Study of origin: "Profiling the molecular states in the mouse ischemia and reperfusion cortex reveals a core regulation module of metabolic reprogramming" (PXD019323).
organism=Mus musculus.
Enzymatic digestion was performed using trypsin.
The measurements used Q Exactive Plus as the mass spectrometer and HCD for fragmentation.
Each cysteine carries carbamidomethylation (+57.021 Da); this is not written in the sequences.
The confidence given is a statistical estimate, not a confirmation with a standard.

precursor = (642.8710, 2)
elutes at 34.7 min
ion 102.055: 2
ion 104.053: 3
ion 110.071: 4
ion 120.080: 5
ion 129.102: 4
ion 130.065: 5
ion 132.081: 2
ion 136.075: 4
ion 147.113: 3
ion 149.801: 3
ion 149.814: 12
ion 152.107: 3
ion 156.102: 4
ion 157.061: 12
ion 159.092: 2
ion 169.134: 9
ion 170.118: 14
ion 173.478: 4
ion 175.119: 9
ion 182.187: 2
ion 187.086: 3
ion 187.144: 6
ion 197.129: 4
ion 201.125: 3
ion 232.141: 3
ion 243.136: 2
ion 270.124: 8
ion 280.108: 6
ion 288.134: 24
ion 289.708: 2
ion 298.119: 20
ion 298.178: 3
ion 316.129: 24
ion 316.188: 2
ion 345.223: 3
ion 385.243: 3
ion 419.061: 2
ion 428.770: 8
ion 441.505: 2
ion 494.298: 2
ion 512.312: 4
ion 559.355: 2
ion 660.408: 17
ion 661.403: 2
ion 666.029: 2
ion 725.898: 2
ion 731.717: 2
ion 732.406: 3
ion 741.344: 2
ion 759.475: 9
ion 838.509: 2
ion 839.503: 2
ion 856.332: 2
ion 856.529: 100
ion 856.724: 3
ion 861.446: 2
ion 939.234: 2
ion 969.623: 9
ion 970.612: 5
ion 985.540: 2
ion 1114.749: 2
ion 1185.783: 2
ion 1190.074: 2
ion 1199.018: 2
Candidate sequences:
1. EWIPVTK[hydroxyisobutyryl]LGR	good, 90%
Modified residues: hydroxyisobutyrylation on K7
Calculated mass: 1283.7238 Da
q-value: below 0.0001
From protein: Small ribosomal subunit protein uS5 (Rps2, P25444)
Position in protein: 59-68
Measured neutral mass: 1283.727 Da
Residues whose order the peaks leave open: E1-W2
Peaks accounted for: y1+ (175.119); y2+ (232.141); y3+ (345.223); y4+ (559.355); y5+ (660.408); y6+ (759.475); y7+ (856.529); y7++ (428.770); y8+ (969.623); b2+ (316.129); y7-H2O+ (838.509); y7-NH3+ (839.503); b2-H2O+ (298.119); a1+ (102.055); a2+ (288.134); PV-CO internal (169.134); PV internal (197.129); VT internal (201.125); PVT internal (298.178); TK[hydroxyisobutyryl] internal (316.188); K[hydroxyisobutyryl]LG internal (385.243); PVTK[hydroxyisobutyryl] internal (512.312); imm. W (159.092)